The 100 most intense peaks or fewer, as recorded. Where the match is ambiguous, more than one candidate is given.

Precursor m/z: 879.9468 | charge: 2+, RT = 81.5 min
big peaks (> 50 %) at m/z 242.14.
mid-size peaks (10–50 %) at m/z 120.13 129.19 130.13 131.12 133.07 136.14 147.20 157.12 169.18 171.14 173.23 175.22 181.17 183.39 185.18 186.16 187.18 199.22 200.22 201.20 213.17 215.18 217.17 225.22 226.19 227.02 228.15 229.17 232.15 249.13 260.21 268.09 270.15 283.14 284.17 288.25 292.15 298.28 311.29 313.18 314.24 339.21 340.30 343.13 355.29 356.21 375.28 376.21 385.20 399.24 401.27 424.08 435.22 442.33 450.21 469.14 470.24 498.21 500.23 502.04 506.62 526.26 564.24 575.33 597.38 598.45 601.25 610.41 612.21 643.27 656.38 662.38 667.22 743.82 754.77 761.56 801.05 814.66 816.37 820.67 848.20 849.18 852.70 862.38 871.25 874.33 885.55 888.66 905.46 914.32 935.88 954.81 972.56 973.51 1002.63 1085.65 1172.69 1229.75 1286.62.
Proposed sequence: LQAC[Carbamidomethyl]GGSLSSSLYFIR [99%]
Chemical formula: C77H123N21O24S | Theoretical neutral mass: 1757.8771 Da | Error: +1.1 ppm | Share of listed intensity explained: 28% | Cleavages seen: 12 of 15
Fragment ions:
120.13,immonium F
136.14,immonium Y
157.12,y1-H2O
175.22,y1
225.22,b2-NH3
242.14,b2
288.25,y2
313.18,b3
435.22,y3
598.45,y4
656.38,b7-H2O
871.25,precursor-H2O^2
885.55,y7
972.56,y8
973.51,y8 13C
1085.65,y9
1172.69,y10
1229.75,y11
1286.62,y12

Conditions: This sample is of Salmonella phage SPN3US origin. Recorded for this sample: material: cells; medium: M9CA medium with glucose. The proteins were cleaved with trypsin. Data were collected on Orbitrap Fusion Lumos. Low-resolution MS/MS; allow 0.5 m/z on fragment masses.